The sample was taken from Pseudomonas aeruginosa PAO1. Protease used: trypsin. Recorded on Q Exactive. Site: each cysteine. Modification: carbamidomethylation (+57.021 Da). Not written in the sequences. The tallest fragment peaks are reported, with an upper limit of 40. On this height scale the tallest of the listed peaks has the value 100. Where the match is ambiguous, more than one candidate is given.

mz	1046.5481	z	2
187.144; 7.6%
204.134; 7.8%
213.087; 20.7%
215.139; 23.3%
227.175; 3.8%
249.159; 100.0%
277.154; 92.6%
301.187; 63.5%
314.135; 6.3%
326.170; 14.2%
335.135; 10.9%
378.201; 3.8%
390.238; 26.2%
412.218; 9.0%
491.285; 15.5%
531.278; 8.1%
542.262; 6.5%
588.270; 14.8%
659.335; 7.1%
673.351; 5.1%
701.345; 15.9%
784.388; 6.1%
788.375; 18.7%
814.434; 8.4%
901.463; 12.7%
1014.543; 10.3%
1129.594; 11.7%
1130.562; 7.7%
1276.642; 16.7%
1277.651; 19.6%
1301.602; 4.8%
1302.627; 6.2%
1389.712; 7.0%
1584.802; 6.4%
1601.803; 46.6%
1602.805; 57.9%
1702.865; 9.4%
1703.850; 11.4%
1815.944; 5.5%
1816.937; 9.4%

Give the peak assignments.
y(2) (204.13) | y(3) (301.19) | y(5) (531.28) | y(6) (659.34) | y(7) (788.38) | y(8) (901.46) | y(9) (1014.54) | y(11) (1276.64) | y(12) (1389.71) | y(14) (1601.80) | y(15) (1702.87) | y(16) (1815.94) | b(2) (277.15) | b(3) (390.24) | b(4) (491.29) | y(4)-H2O (412.22) | a(2) (249.16) | int LT-CO (187.14) | int PD (213.09) | int LT (215.14) | int IL (227.18) | int TPD (314.14) | int PDI (326.17) | int PDIFD (588.27) | int PDIFDL (701.35) | y(11) iso1 (1277.65) | y(14) iso1 (1602.81) | y(16) iso1 (1816.94)

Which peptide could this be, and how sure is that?
YILTPDIFDLIEQTEPGK
Chance of being right: 99%

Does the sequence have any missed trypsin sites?
No.

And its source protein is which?
UTP--glucose-1-phosphate uridylyltransferase (galU, Q9I291), residues 207 to 224.